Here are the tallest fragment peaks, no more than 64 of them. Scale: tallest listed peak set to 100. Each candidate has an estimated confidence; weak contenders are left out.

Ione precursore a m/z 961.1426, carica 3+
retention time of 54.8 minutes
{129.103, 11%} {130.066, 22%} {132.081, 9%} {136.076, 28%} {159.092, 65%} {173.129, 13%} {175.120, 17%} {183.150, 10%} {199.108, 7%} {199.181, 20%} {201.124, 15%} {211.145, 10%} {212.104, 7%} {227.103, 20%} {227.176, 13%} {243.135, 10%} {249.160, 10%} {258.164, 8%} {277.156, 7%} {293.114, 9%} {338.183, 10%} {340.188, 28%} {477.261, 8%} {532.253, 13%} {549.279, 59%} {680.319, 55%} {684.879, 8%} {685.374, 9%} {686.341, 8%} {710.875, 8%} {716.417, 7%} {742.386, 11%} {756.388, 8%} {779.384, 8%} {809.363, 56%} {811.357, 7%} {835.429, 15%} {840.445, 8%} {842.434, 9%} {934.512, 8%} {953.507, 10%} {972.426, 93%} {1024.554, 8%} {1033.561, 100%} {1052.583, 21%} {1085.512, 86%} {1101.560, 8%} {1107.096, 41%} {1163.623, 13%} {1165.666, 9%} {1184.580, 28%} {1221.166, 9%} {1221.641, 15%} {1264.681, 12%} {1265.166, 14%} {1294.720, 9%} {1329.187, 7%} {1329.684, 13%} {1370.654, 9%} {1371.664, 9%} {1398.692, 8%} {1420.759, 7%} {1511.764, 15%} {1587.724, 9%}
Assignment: LPEIYSLHVLEGC[Carbamidomethyl]WVLYEMPNYR
Match confidence: 99%
Next best: n/a
Modified residues: carbamidomethylation on C13
Molecular formula: C134H197N31O36S2
Theoretical neutral mass: 2880.3979 Da
Precursor error: +2.8 ppm
Source protein: Gamma-crystallin A (CRYGA, P11844)
Species: Homo sapiens
Residues whose order the peaks leave open: L1-P2, I4-H8, G12-C13, P20-N21
Annotated peaks: y(1) +R (175.120) | y(2) +Y (338.183) | y(4) +PN (549.279) | y(5) +M (680.319) | y(6) +E (809.363) | y(7) +Y (972.426) | y(8) +L (1085.512) | y(9) +V (1184.580) | y(10) +W (1370.654) | y(12) +GC[Carbamidomethyl] (1587.724) | b(2) +LP (211.145) | b(3) +E (340.188) | b(8) (953.507) | b(8)^2 (477.261) | b(9) +V (1052.583) | b(10) +L (1165.666) | b(11) +E (1294.720) | b(13) +GC[Carbamidomethyl] (1511.764) | b(13)^2 (756.388) | b(18)^2 (1101.560) | y(4)-NH3 (532.253) | a(2) (183.150) | int SL-CO (173.129) | int PE-CO (199.108) | int SL (201.124) | int PN (212.104) | int PE (227.103) | int EI (243.135) | int IY-CO (249.160) | int IY (277.156) | int YE (293.114) | Y immonium (136.076) | W immonium (159.092) | y(10)+i (1371.664)

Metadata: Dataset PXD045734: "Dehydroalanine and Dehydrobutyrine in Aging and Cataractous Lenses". Taxon: Homo sapiens. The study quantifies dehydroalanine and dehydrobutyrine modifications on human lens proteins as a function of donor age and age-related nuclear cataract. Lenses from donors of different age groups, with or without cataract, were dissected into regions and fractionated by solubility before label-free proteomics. Recorded for this sample: material: lens fiber cells; extract: urea-insoluble fraction; lens region: inner nucleus. Digestion: trypsin. Spectra were acquired by HCD fragmentation; the instrument was Q Exactive.